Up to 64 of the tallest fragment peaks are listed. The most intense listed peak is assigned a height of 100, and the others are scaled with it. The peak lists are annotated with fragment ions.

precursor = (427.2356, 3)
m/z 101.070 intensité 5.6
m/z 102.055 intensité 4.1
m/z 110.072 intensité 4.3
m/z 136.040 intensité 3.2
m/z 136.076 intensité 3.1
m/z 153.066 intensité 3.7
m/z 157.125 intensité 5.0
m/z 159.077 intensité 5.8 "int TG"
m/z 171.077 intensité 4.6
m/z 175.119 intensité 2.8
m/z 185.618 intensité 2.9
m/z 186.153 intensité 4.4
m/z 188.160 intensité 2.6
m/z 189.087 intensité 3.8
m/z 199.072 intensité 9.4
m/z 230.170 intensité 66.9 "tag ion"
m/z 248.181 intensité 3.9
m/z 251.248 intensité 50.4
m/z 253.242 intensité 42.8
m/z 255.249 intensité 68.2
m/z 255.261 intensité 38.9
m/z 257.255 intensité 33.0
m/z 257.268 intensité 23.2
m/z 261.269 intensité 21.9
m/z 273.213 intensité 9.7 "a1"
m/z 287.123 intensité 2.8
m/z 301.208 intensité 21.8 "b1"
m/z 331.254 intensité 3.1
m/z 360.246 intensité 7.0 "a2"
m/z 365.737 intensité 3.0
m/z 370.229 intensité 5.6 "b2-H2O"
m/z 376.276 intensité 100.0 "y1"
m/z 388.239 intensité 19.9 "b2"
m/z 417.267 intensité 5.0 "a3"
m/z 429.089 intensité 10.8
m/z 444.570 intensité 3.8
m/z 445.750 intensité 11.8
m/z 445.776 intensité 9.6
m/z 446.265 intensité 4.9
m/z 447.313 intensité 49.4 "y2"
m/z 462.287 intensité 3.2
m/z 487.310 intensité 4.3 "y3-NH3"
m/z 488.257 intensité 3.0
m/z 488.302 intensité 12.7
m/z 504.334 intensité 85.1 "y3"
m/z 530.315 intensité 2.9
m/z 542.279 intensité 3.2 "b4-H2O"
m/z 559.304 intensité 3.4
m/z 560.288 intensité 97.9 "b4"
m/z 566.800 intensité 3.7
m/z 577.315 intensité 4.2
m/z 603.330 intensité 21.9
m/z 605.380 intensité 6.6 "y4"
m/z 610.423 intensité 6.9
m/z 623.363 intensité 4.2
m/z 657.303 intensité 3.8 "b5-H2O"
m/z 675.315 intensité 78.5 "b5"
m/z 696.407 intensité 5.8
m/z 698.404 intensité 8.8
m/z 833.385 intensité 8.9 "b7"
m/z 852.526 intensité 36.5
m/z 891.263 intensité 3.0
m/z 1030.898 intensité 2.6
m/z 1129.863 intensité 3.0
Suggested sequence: [+229.1629]-ASGDDTGAK[+229.1629]
Certainty: secure, 99%
Mods: a TMT 6/10/11-plex tag on the N-terminus and a TMT 6/10/11-plex tag on K9 | Calculated monoisotopic mass: 1278.6821 Da | Cleavages seen: 7 of 8 | Protein match: Small ribosomal subunit protein eS1 (RPS3A, A0A3Q2DBU0) | Location: 243-251 | Taxon: Cyprinodon variegatus | Measured neutral mass: 1278.685 Da | Order not fixed by the main ion series: G3-D4

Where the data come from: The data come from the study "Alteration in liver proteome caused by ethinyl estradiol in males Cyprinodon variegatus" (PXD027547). This sample is of Cyprinodon variegatus origin. Sample conditions: run type: fraction series; material: liver; sex: male; TMT mix: 5 ethinyl estradiol 100 ng/L pools and 5 solvent control (DMSO) pools; time: 7 days exposure. Proteins were digested with trypsin. Instrument used: LTQ Orbitrap Elite.